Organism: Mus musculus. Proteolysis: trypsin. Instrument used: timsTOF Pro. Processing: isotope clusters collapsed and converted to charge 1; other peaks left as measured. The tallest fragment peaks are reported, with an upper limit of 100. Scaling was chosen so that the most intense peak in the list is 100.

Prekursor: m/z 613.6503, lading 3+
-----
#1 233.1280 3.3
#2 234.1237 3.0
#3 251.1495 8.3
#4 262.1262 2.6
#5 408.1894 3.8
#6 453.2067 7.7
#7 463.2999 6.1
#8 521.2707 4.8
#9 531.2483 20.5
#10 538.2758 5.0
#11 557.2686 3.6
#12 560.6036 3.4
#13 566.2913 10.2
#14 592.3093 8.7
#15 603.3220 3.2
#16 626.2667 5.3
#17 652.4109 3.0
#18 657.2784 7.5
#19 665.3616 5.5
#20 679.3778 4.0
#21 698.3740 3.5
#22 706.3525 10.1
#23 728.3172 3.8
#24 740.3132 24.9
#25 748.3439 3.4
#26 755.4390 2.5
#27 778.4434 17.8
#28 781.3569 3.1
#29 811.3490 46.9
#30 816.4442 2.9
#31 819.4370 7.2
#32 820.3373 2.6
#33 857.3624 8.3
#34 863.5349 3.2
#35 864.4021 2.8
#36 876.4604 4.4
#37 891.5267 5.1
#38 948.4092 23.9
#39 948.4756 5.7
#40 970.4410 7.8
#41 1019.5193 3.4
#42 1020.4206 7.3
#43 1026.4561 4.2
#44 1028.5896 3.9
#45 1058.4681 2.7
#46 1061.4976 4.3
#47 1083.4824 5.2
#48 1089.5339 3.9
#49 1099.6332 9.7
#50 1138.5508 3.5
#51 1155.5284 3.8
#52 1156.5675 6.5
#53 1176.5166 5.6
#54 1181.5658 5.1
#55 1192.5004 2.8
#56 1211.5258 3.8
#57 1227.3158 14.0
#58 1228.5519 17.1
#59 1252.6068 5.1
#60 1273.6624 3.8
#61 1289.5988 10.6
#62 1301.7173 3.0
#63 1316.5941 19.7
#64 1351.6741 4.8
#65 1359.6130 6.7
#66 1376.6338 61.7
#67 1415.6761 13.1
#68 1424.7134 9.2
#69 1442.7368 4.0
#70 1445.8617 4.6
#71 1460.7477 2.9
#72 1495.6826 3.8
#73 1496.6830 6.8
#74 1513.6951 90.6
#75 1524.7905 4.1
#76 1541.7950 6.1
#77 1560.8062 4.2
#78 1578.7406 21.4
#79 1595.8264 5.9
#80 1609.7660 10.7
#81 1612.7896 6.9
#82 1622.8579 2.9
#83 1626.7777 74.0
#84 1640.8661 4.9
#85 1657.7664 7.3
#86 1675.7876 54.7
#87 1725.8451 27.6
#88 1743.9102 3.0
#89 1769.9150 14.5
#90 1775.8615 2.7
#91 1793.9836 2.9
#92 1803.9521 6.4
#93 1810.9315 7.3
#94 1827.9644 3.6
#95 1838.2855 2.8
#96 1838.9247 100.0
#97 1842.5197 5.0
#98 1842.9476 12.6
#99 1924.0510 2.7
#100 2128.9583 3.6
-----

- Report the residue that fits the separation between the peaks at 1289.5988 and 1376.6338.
  A residue mass of 87.0320, that of serine (S), matches the observed gap of 87.0350.

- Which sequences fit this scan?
  IVLHSLDLHANC(cam)YQR (secure, 99%)

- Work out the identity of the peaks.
  251.15 = LH internal; 453.21 = HSLD internal; 463.30 = b4; 531.25 = y8++; 626.27 = y4; 740.31 = y5; 748.34 = y12-H2O++; 778.44 = b7; 811.35 = y6; 863.53 = a8; 891.53 = b8; 948.41 = y7; 1028.59 = b9; 1061.50 = y8; 1099.63 = b10; 1176.52 = y9; 1289.60 = y10; 1359.61 = y11-NH3; 1376.63 = y11; 1495.68 = y12-H2O; 1496.68 = y12-H2O M+1; 1513.70 = y12; 1626.78 = y13; 1725.85 = y14; 1838.92 = p

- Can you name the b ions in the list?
  b4, b7, b8, b9 and b10.

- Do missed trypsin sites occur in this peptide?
  Zero missed sites.

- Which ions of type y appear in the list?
  y4, y5, y6, y7, y8, y9, y10, y11, y12, y13 and y14.